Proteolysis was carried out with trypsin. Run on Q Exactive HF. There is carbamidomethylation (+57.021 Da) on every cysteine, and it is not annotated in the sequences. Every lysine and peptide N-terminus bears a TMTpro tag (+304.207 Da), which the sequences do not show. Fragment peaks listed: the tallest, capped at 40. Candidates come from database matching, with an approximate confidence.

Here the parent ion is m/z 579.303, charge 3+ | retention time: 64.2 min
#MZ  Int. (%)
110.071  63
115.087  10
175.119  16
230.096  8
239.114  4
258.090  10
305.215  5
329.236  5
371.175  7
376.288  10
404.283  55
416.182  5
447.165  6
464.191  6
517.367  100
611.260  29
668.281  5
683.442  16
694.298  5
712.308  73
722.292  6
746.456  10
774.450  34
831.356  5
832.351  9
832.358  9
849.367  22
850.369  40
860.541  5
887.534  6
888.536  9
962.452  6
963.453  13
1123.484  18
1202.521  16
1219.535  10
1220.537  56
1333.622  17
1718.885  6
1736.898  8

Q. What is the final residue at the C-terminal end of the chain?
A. Arginine, R.

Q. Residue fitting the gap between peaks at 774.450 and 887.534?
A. The residue matching the gap of 113.084 is leucine or isoleucine (L/I), residue mass 113.084.

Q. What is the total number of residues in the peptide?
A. 11 amino acid residues.

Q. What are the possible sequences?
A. VLPCLHTFCER, 0.99

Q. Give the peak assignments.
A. imm H = 110.071; y1+ = 175.119; int. PC-CO = 230.096; int. HT = 239.114; int. PC = 258.090; cleaved tag = 305.215; int. LPC = 371.175; a1+ = 376.288; b1+ = 404.283; y6-H2O++ = 416.182; y3-NH3+ = 447.165; y3+ = 464.191; b2+ = 517.367; y4+ = 611.260; y5-H2O+ = 694.298; y5+ = 712.308; a4+ = 746.456; b4+ = 774.450; y6-H2O+ = 831.356; y6+ = 849.367; b5+ = 887.534; y7+ = 962.452; y9+ = 1219.535

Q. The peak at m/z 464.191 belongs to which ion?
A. The peak at m/z 464.191 is the ion y3+, which here means the last 3 residues (CER), charge 1+.

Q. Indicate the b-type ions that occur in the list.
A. b1, b2, b4 and b5.